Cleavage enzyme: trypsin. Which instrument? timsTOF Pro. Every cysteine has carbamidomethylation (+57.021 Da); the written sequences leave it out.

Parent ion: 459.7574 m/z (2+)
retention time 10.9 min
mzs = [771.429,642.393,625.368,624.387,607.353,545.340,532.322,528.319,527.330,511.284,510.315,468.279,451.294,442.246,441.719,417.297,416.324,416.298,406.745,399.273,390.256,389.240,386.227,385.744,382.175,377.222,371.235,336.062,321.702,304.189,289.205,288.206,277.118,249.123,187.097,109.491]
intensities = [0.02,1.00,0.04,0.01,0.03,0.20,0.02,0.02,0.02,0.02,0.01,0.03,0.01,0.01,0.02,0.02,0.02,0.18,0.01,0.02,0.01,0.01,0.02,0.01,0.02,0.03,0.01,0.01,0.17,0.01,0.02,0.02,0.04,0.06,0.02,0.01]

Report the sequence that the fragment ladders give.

The 2+ precursor ion, m/z 459.7574, has neutral mass 917.500 Da.

Beginning at water plus a proton (19.018), read the y ions from the C-terminus:
y2 288.206: +269.188 = a gap (could be L/I + R, in either order)
y3 416.298: +128.092 = K
y4 545.340: +129.042 = E
y5 642.393: +97.053 = P
y6 771.429: +129.036 = E
Beyond the last y ion, up to the whole peptide (MH+): 147.08 = F

These steps get as far as FEPEK[269.188 Da], leaving the gaps open.

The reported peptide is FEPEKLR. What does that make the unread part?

269.188 Da is LR, whose residues add up to 269.185.
The whole peptide comes to 917.497 Da, against 917.500 measured.

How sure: 99%
Peaks accounted for:
ion	m/z
a2	249.12
b2	277.12
y2	288.21
y5++	321.70
y6-H2O++	377.22
y6++	386.23
y3-NH3	399.27
y3	416.30
PEKL internal	468.28
y4-H2O	527.33
y4-NH3	528.32
y4	545.34
y5-H2O	624.39
y5-NH3	625.37
y5	642.39
y6	771.43